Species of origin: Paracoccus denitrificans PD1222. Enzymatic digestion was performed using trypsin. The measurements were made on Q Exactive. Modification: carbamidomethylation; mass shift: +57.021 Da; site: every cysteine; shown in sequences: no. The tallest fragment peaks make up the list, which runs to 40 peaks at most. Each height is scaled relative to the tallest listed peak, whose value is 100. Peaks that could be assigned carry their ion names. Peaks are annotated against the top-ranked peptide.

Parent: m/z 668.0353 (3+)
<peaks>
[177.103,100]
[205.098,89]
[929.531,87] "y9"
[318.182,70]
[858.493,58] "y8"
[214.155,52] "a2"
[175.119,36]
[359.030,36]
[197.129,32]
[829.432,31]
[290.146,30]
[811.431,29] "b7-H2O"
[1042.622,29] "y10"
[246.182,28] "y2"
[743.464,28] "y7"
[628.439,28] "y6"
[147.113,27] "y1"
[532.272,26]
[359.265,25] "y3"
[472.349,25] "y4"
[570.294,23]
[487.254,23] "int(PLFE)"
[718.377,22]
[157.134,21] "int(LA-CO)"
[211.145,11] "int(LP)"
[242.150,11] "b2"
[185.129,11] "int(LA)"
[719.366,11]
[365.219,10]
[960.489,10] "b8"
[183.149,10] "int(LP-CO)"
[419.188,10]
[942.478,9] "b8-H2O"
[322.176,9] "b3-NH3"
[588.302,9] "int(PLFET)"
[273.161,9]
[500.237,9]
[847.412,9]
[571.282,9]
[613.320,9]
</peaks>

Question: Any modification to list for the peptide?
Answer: None to report.

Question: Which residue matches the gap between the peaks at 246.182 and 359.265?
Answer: With a residue mass of 113.084, leucine or isoleucine (L/I) matches the gap of 113.083.

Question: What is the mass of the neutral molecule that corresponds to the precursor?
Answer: A neutral mass of 2001.084 Da follows from (m/z − 1.00728) × 3.

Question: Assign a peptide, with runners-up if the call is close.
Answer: QLPLFETMLADDGVILVK (99%)

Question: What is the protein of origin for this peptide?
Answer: ADP/GDP-polyphosphate phosphotransferase (Pden_4500, A1BAM0), residues 182 to 199.